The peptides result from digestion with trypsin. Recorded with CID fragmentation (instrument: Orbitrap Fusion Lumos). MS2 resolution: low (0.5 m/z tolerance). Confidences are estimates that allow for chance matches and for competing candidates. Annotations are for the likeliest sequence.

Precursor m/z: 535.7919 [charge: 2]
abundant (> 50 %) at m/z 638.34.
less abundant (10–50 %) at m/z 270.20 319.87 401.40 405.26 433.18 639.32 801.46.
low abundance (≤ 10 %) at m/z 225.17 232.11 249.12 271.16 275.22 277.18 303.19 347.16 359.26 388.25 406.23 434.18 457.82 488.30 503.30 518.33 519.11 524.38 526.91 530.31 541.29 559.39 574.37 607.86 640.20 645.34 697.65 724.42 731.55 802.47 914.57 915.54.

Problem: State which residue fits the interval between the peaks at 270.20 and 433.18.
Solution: Here the gap is 162.98, a match for tyrosine (Y) with its residue mass of 163.06.

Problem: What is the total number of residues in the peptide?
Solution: Number of residues: 10.

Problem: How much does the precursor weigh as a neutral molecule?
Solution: 1069.569 Da, i.e. (m/z − 1.00728) × 2.

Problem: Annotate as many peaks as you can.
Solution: 638.34 is y6+; 270.20 is b3+; 639.32 is y6+ iso1; 405.26 is a4+; 401.40 is y7++; 433.18 is b4+; 801.46 is y7+; 319.87 is y6++; 457.82 is y8++; 526.91 is p-H2O++; 802.47 is y7+ iso1; 434.18 is b4+ iso1; 541.29 is y5+; 559.39 is a6+; 914.57 is y8+; 530.31 is b5+; 724.42 is b7+; 915.54 is y8+ iso1; 347.16 is y3+

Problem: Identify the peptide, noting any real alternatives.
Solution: GVLYPGHTAR [99%]